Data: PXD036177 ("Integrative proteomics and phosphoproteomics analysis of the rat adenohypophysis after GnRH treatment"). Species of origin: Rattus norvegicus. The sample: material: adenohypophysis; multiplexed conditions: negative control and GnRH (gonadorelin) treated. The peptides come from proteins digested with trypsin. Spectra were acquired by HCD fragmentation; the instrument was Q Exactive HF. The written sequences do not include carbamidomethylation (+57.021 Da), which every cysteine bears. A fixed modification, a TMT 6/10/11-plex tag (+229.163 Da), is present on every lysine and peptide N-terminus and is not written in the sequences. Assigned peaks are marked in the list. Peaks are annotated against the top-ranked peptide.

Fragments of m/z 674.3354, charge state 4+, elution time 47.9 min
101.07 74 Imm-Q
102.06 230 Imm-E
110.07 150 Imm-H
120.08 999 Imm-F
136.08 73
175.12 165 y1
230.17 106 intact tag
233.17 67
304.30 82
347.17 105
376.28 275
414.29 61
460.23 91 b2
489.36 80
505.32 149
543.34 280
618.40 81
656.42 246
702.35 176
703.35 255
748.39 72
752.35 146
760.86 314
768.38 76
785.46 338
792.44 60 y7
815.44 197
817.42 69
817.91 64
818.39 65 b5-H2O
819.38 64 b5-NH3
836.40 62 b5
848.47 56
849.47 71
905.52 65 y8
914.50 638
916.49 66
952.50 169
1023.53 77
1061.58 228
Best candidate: DDFQTVVSEQCNHLQAIFASR - 90%
Calculated mass: 2693.3071 Da; Intensity explained: 32%; Bond coverage: 5 of 20; Taxon: Rattus norvegicus; Stretches of unproven order: D1-D2, F3-T5, V6-H13, Q15-S20